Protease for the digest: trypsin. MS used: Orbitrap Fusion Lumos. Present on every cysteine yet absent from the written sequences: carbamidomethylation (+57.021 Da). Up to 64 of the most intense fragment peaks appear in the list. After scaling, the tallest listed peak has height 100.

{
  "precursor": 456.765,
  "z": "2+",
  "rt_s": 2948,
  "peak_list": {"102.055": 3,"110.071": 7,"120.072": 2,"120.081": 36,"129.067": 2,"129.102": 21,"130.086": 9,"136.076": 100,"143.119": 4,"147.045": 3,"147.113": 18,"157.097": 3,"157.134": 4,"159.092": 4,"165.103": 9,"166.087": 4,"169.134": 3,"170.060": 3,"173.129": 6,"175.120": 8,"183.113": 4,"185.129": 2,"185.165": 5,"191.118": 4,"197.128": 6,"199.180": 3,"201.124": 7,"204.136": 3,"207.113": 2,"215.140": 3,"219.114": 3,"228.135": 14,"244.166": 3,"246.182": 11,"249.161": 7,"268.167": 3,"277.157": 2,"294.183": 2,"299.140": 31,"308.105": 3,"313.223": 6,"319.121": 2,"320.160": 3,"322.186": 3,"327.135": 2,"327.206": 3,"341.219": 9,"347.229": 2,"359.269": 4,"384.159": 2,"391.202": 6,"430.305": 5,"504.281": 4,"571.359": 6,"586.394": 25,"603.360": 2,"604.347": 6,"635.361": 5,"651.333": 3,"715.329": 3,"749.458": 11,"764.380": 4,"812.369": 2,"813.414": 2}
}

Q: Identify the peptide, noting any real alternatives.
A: YYGVAIVK
Certainty: near certain, 99%

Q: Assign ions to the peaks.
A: y1 +K = 147.113 | y2 +V = 246.182 | y3 +I = 359.269 | y4 +A = 430.305 | y6 +GV = 586.394 | y7 +Y = 749.458 | b2 +YY = 327.135 | b3 +G = 384.159 | y1-18 = 129.102 | y1-17 = 130.086 | a2 = 299.140 | internal GV = 157.097 | internal AI-28 = 157.134 | internal AI = 185.129 | internal GVA = 228.135 | internal YGV = 320.160 | internal GVAI = 341.219 | internal YGVA = 391.202 | immonium Y = 136.076

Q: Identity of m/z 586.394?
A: At m/z 586.394: y6, corresponding to the last 6 residues (GVAIVK), charge 1+.

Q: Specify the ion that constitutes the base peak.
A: m/z 136.076 is assigned as immonium Y, that is, the immonium ion of tyrosine.

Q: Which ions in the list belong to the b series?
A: b2 and b3.

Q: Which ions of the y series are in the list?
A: y1, y2, y3, y4, y6 and y7.